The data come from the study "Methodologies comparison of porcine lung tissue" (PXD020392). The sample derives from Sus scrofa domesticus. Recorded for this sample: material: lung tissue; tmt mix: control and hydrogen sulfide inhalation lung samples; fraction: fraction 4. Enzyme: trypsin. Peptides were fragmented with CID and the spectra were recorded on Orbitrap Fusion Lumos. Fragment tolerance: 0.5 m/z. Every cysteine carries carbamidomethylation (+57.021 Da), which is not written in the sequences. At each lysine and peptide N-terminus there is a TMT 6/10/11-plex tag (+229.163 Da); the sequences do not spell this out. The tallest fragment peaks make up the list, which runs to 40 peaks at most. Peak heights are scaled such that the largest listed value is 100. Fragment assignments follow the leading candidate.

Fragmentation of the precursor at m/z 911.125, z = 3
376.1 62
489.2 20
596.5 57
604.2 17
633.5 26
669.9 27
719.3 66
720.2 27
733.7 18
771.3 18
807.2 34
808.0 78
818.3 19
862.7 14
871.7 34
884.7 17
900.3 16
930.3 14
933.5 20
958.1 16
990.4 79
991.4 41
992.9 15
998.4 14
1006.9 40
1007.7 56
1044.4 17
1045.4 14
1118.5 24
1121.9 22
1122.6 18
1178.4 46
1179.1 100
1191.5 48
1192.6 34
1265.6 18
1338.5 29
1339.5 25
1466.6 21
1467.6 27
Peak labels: [(990.4, "y7"), (719.3, "y4"), (376.1, "y1"), (1191.5, "b8"), (1178.4, "b18++"), (991.4, "y7 isotope"), (1006.9, "b15++"), (871.7, "b12++"), (1192.6, "b8 isotope"), (807.2, "b11++"), (1338.5, "b9"), (720.2, "y4 isotope"), (669.9, "b9++"), (633.5, "y9++"), (1339.5, "b9 isotope"), (1118.5, "y8"), (1121.9, "b17++"), (1466.6, "b10"), (489.2, "y2"), (933.5, "y6"), (818.3, "y5"), (771.3, "y11++"), (733.7, "b10++"), (1265.6, "y9"), (604.2, "y3"), (1044.4, "b7"), (900.3, "b13++"), (930.3, "b6"), (1045.4, "b7 isotope"), (998.4, "b15-H2O++ or b15-NH3++")]
Best hit: NLQDTENFFQFQGDVDDLK
Chance of being right: 0.99
PTMs: only the fixed ones
Share of listed intensity explained: 69%
Backbone bonds with an ion: 13 of 18
Precursor neutral mass: 2730.353 Da
Residues the ladder does not order: N1-E6